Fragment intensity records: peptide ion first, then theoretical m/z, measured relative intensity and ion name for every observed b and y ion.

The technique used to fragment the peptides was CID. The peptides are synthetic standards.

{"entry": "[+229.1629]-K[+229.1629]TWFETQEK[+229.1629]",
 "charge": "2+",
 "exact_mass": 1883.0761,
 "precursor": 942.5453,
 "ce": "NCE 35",
 "MZ": [376.276, 505.318, 505.771, 575.837, 587.428, 626.361, 633.377, 688.476, 690.390, 734.425, 754.911, 863.467, 874.555, 1010.536, 1021.624, 1150.666, 1196.615, 1251.714, 1297.663, 1379.772, 1508.815],
 "rel": [410, 190, 30, 30, 549, 20, 190, 180, 100, 699, 140, 999, 210, 350, 250, 569, 370, 150, 719, 230, 490],
 "assignment": ["y1", "y2", "y6++", "b5++", "b1", "b6++", "y3", "b2", "b7++", "y4", "b8++", "y5", "b3", "y6", "b4", "b5", "y7", "b6", "y8", "b7", "b8"]}

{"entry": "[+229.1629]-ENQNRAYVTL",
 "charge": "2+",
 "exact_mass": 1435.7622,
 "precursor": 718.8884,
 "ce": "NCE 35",
 "MZ": [233.150, 332.218, 359.213, 436.233, 471.751, 473.256, 495.281, 539.786, 553.283, 601.314, 602.817, 653.341, 722.420, 836.462, 871.458, 942.495, 964.521, 1078.564, 1105.559, 1204.627],
 "rel": [62, 16, 172, 359, 156, 94, 16, 312, 765, 140, 999, 859, 16, 78, 62, 47, 78, 343, 125, 156],
 "assignment": ["y2", "y3", "b1", "b5++", "b6++", "b2", "y4", "y9++", "b7++", "b3", "b8++", "b9++", "y6", "y7", "b5", "b6", "y8", "y9", "b7", "b8"]}

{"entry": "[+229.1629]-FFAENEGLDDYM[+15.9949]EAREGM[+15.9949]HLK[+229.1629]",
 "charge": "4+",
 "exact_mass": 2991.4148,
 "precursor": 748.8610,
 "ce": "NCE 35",
 "MZ": [313.713, 376.276, 377.239, 415.741, 488.250, 489.360, 524.307, 542.604, 558.313, 580.946, 593.832, 595.344, 619.289, 626.419, 656.983, 658.353, 675.991, 719.005, 724.387, 731.871, 813.402, 835.361, 838.430, 870.916, 872.735, 928.429, 967.472, 984.971, 1013.482, 1024.494, 1081.981, 1110.491, 1137.578, 1184.009, 1252.605, 1367.632],
 "rel": [182, 545, 182, 182, 91, 454, 182, 363, 182, 363, 182, 363, 272, 272, 182, 272, 454, 182, 818, 272, 363, 545, 363, 363, 272, 999, 363, 91, 363, 454, 91, 91, 91, 272, 91, 182],
 "assignment": ["y3++", "y1", "b1", "y5++", "y10+++", "y2", "b2", "y11+++", "y7++", "y12+++", "y8++", "b3", "y13+++", "y3", "y14+++", "y9++", "y15+++", "y16+++", "b4", "y10++", "y11++", "b19+++", "b5", "y12++", "y20+++", "y13++", "b6", "y14++", "y15++", "b7", "b16++", "b17++", "b8", "b18++", "b9", "b10"]}

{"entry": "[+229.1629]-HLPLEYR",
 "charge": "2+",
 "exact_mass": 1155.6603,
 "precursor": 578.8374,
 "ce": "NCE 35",
 "MZ": [175.119, 338.182, 339.184, 345.729, 367.229, 410.250, 480.313, 491.782, 677.362, 690.450, 790.446, 819.493, 982.556],
 "rel": [50, 999, 190, 20, 270, 80, 500, 40, 410, 90, 320, 909, 110],
 "assignment": ["y1", "y2", "y5++", "b4++", "b1", "b5++", "b2", "b6++", "y5", "b4", "y6", "b5", "b6"]}

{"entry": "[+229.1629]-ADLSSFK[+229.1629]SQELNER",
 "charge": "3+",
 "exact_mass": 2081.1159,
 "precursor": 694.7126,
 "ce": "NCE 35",
 "MZ": [301.207, 304.162, 416.234, 418.204, 529.318, 531.289, 604.358, 616.350, 647.874, 660.331, 703.382, 711.903, 733.894, 776.425, 777.410, 788.390, 832.967, 833.952, 850.451, 875.422, 889.988, 891.465, 954.509, 1232.680],
 "rel": [50, 20, 410, 30, 70, 230, 210, 100, 90, 50, 60, 140, 90, 719, 240, 40, 280, 999, 30, 140, 290, 150, 470, 10],
 "assignment": ["b1", "y2", "b2", "y3", "b3", "y4", "b7++", "b4", "b8++", "y5", "b5", "b9++", "y10++", "b10++", "y11++", "y6", "b11++", "y12++", "b6", "y7", "b12++", "y13++", "b13++", "y8"]}

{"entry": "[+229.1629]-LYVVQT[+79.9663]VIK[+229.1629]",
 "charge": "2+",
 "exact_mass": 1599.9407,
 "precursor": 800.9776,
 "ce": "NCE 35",
 "MZ": [343.254, 376.276, 385.225, 449.254, 489.360, 498.788, 506.318, 588.428, 605.386, 629.854, 704.454, 769.442, 832.513, 897.501, 996.569, 1013.527, 1095.638, 1112.595, 1225.679, 1258.701],
 "rel": [290, 999, 10, 10, 669, 70, 440, 899, 689, 20, 589, 490, 290, 30, 200, 30, 180, 40, 330, 140],
 "assignment": ["b1", "y1", "y4++", "y5++", "y2", "y6++", "b2", "y3", "b3", "y8++", "b4", "y4", "b5", "y5", "y6", "b6", "y7", "b7", "b8", "y8"]}

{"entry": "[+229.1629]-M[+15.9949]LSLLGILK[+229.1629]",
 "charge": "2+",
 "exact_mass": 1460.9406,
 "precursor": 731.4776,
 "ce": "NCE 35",
 "MZ": [330.236, 376.276, 377.206, 386.778, 489.360, 490.290, 577.322, 602.444, 659.465, 690.406, 772.549, 803.490, 860.511, 885.633, 972.665, 973.595, 1085.750, 1086.679],
 "rel": [10, 539, 280, 10, 619, 260, 140, 190, 999, 10, 460, 420, 150, 190, 320, 440, 240, 380],
 "assignment": ["y4++", "y1", "b1", "y5++", "y2", "b2", "b3", "y3", "y4", "b4", "y5", "b5", "b6", "y6", "y7", "b7", "y8", "b8"]}

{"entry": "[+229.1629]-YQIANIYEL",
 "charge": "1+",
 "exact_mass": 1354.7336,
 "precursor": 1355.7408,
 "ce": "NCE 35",
 "MZ": [393.234, 521.292, 634.376, 705.413, 722.372, 819.456, 932.540, 963.515, 1095.604, 1224.646],
 "rel": [30, 230, 250, 290, 10, 819, 999, 10, 609, 869],
 "assignment": ["b1", "b2", "b3", "b4", "y6", "b5", "b6", "y8", "b7", "b8"]}

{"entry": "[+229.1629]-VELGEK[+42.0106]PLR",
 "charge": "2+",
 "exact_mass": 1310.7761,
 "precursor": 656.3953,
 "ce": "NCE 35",
 "MZ": [329.239, 385.256, 458.281, 464.271, 512.797, 555.361, 571.365, 628.387, 684.404, 741.425, 757.429, 854.509, 927.535, 983.552, 1024.588, 1137.672],
 "rel": [270, 140, 539, 20, 10, 999, 210, 200, 50, 350, 799, 539, 729, 569, 30, 210],
 "assignment": ["b1", "y3", "b2", "b6++", "b7++", "y4", "b3", "b4", "y5", "y6", "b5", "y7", "b6", "y8", "b7", "b8"]}

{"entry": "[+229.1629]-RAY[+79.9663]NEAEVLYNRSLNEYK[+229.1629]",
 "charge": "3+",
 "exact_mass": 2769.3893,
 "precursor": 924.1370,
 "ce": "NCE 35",
 "MZ": [376.276, 386.271, 407.694, 457.308, 472.215, 507.734, 539.339, 569.825, 572.255, 621.789, 626.846, 668.382, 678.332, 700.338, 708.378, 759.863, 764.920, 782.425, 814.381, 816.885, 878.975, 895.509, 914.494, 938.451, 943.424, 979.015, 982.541, 994.993, 1014.461, 1036.036, 1052.015, 1116.536, 1138.642, 1143.503, 1157.551, 1193.070, 1198.068, 1242.572, 1252.685, 1355.656, 1415.748, 1518.719, 1528.832, 1627.901, 1827.980],
 "rel": [330, 110, 10, 70, 110, 60, 460, 100, 370, 120, 150, 170, 100, 220, 310, 220, 460, 300, 999, 90, 270, 529, 410, 90, 250, 180, 400, 140, 130, 120, 160, 440, 40, 450, 170, 769, 160, 250, 150, 100, 20, 40, 50, 10, 10],
 "assignment": ["y1", "b1", "b4++", "b2", "b5++", "b6++", "y2", "y7++", "b7++", "b8++", "y8++", "y3", "b9++", "b3", "y9++", "b10++", "y10++", "y4", "b4", "b11++", "y12++", "y5", "y13++", "b13++", "b5", "y14++", "y6", "b14++", "b6", "y15++", "b15++", "b16++", "y7", "b7", "y16++", "y17++", "b17++", "b8", "y8", "b9", "y9", "b10", "y10", "y11", "y13"]}

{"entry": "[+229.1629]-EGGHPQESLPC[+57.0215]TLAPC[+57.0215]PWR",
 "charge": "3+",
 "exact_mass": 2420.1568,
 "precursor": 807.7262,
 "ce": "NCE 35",
 "MZ": [305.661, 354.187, 358.171, 359.213, 416.234, 418.217, 458.251, 473.256, 482.738, 526.254, 582.796, 610.315, 618.282, 629.297, 631.322, 685.839, 707.367, 711.338, 715.334, 729.355, 761.862, 786.372, 793.876, 818.404, 835.426, 853.922, 857.906, 899.456, 906.432, 964.469, 974.961, 982.464, 1000.503, 1031.983, 1051.501, 1124.030, 1160.534, 1164.585, 1257.587, 1370.671, 1457.703, 1586.745],
 "rel": [20, 20, 30, 60, 10, 160, 60, 70, 230, 350, 360, 629, 30, 160, 40, 30, 230, 60, 539, 20, 60, 549, 30, 999, 20, 380, 10, 110, 260, 40, 10, 50, 120, 10, 40, 140, 60, 350, 919, 30, 50, 20],
 "assignment": ["b4++", "b5++", "y5++", "b1", "b2", "b6++", "y3", "b3", "b7++", "b8++", "b9++", "b4", "y4", "y10++", "b10++", "y11++", "b5", "b11++", "y5", "y12++", "b12++", "y6", "y13++", "b13++", "b6", "b14++", "y14++", "y7", "y15++", "b7", "y16++", "b16++", "y8", "y18++", "b8", "b18++", "y9", "b9", "y10", "y11", "y12", "y13"]}

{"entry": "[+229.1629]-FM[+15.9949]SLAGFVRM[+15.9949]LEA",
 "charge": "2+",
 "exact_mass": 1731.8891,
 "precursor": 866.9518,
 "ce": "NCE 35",
 "MZ": [377.239, 479.217, 524.274, 611.306, 627.847, 635.318, 678.836, 701.365, 724.390, 734.387, 757.907, 795.427, 822.428, 852.449, 881.455, 938.476, 999.517, 1009.514, 1098.586, 1122.598, 1209.630, 1254.687, 1356.665, 1514.806],
 "rel": [114, 31, 42, 62, 229, 83, 21, 73, 125, 52, 177, 229, 999, 83, 42, 156, 146, 114, 166, 52, 104, 21, 62, 42],
 "assignment": ["b1", "y4", "b2", "b3", "b9++", "y5", "y12++", "b10++", "b4", "y6", "b11++", "b5", "b12++", "b6", "y7", "y8", "b7", "y9", "b8", "y10", "y11", "b9", "y12", "b11"]}

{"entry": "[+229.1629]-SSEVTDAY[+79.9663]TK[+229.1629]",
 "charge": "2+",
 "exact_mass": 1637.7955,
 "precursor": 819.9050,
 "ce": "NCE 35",
 "MZ": [317.202, 376.276, 404.234, 477.323, 533.277, 632.345, 661.808, 720.353, 733.393, 791.390, 848.420, 906.417, 919.457, 1007.465, 1106.533, 1162.487, 1235.576, 1263.534, 1322.608],
 "rel": [60, 190, 60, 120, 380, 320, 20, 140, 190, 999, 949, 190, 120, 350, 190, 80, 30, 30, 80],
 "assignment": ["b1", "y1", "b2", "y2", "b3", "b4", "y9++", "y3", "b5", "y4", "b6", "y5", "b7", "y6", "y7", "b8", "y8", "b9", "y9"]}

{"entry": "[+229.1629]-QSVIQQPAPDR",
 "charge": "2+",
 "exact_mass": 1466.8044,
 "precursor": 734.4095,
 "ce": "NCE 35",
 "MZ": [290.146, 358.229, 387.199, 445.261, 458.236, 544.329, 555.289, 657.413, 683.347, 785.472, 811.406, 913.530, 924.490, 1010.583, 1023.558, 1081.620, 1110.590, 1293.700],
 "rel": [20, 370, 160, 270, 40, 490, 659, 440, 150, 430, 290, 999, 529, 60, 280, 450, 789, 569],
 "assignment": ["y2", "b1", "y3", "b2", "y4", "b3", "y5", "b4", "y6", "b5", "y7", "b6", "y8", "b7", "y9", "b8", "y10", "b10"]}